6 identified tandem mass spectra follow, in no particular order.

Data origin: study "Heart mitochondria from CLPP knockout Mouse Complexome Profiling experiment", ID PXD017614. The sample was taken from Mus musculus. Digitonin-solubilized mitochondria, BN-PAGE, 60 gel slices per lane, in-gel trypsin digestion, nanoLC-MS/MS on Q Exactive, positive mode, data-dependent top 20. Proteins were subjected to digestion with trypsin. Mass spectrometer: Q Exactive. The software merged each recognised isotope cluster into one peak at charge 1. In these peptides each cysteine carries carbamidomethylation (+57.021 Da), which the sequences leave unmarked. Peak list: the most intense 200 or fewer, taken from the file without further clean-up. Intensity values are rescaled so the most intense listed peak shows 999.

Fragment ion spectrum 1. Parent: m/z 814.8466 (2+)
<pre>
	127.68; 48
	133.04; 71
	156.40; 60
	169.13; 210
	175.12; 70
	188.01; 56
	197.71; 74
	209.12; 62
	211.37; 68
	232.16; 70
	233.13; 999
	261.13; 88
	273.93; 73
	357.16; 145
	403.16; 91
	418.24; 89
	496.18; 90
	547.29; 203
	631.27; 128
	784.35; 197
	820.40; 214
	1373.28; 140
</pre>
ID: M(ox)LCDSWCIEAATR
Confidence: strong
Other contenders: none close
PTMs: oxidation on M1; Taxon: Mus musculus
Peak assignments: y1 at 175.12, y4 at 418.24, y5 at 547.29, y7 at 820.40, b2 at 261.13, b3-CH4SO at 357.16, a2 at 233.13, imm C(cam) at 133.04

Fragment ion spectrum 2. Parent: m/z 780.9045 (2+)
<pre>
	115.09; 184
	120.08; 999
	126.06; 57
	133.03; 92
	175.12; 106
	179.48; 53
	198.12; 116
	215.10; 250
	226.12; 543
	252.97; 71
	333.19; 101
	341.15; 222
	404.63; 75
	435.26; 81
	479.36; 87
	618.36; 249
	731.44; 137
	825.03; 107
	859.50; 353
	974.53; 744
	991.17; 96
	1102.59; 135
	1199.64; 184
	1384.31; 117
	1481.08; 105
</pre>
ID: VDFPQDQLATLTGR
Confidence: very strong
Other contenders: none close
PTMs: none; Taxon: Mus musculus
Peak assignments: y1 at 175.12, y3 at 333.19, y6 at 618.36, y7 at 731.44, y8 at 859.50, y9 at 974.53, y10 at 1102.59, y11 at 1199.64, b2 at 215.10, internal PQ-CO at 198.12, internal PQ at 226.12, internal PQD at 341.15, imm F at 120.08

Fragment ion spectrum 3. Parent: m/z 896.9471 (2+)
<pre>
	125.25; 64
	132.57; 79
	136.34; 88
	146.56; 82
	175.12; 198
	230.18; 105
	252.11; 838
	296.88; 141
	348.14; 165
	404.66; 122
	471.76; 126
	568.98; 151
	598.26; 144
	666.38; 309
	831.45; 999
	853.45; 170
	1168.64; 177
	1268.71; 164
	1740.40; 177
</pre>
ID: HNNCVTLTHTNQVVR
Confidence: strong
Other contenders: none close
PTMs: only the fixed ones; Taxon: Mus musculus
Peak assignments: y1 at 175.12, y7 at 853.45, y10 at 1168.64, b2 at 252.11, b3-H2O at 348.14

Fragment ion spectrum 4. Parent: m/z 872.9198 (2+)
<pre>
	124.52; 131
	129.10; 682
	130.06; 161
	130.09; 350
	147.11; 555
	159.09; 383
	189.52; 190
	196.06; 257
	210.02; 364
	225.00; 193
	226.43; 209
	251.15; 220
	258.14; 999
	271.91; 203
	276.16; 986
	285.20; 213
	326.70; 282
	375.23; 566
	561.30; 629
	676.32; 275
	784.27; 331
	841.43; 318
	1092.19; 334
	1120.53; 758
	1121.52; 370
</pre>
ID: RKEEEHM(ox)IDWVEK
Confidence: very strong
Other contenders: none close
PTMs: oxidation on M7; Taxon: Mus musculus
Peak assignments: y1 at 147.11, y2 at 276.16, y3 at 375.23, y4 at 561.30, b2 at 285.20, y1-H2O at 129.10, y1-NH3 at 130.09, y2-H2O at 258.14, imm W at 159.09

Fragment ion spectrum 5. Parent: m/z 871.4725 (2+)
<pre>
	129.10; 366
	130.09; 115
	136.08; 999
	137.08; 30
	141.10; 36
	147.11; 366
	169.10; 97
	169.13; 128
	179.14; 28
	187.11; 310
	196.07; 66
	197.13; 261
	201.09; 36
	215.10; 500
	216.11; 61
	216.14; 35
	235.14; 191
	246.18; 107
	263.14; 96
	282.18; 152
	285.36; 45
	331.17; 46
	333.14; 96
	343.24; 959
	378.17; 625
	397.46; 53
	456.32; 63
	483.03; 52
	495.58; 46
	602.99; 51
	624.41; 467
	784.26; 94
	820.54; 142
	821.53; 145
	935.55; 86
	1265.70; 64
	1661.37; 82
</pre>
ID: DVYVDSKDPVPALPVK
Confidence: very strong
Other contenders: none close
PTMs: none; Taxon: Mus musculus
Peak assignments: y1 at 147.11, y2 at 246.18, y3 at 343.24, y4 at 456.32, y6 at 624.41, y8 at 820.54, y9 at 935.55, y12 at 1265.70, b2 at 215.10, b3 at 378.17, y1-H2O at 129.10, y1-NH3 at 130.09, a2 at 187.11, internal PA-CO at 141.10, internal PA at 169.10, internal PV-CO at 169.13, internal PV at 197.13, internal SK at 216.14, internal VY-CO at 235.14, internal VY at 263.14, internal PAL at 282.18, imm Y at 136.08, imm Y+i at 137.08, b2+i at 216.11

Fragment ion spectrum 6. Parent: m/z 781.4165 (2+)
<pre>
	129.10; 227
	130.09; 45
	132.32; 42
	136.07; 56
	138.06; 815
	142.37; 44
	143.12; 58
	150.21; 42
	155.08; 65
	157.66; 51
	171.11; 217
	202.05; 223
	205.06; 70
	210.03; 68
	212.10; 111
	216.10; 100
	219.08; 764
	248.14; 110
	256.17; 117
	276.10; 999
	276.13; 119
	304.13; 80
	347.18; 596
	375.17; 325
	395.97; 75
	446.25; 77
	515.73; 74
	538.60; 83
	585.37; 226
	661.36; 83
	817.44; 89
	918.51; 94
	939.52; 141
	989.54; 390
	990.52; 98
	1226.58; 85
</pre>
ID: AM(ox)GVVVATGVNTEIGK
Confidence: very strong
Other contenders: none close
PTMs: oxidation on M2; Taxon: Mus musculus
Peak assignments: y4 at 446.25, y6 at 661.36, y8 at 817.44, y9 at 918.51, y10 at 989.54, b2 at 219.08, b3 at 276.10, b4 at 375.17, y1-H2O at 129.10, y1-NH3 at 130.09, b3-CH4SO at 212.10, a4 at 347.18, internal VA-CO at 143.12, internal VA at 171.11, internal M(ox)G at 205.06, internal NT at 216.10, internal GVV at 256.17, internal M(ox)GV at 304.13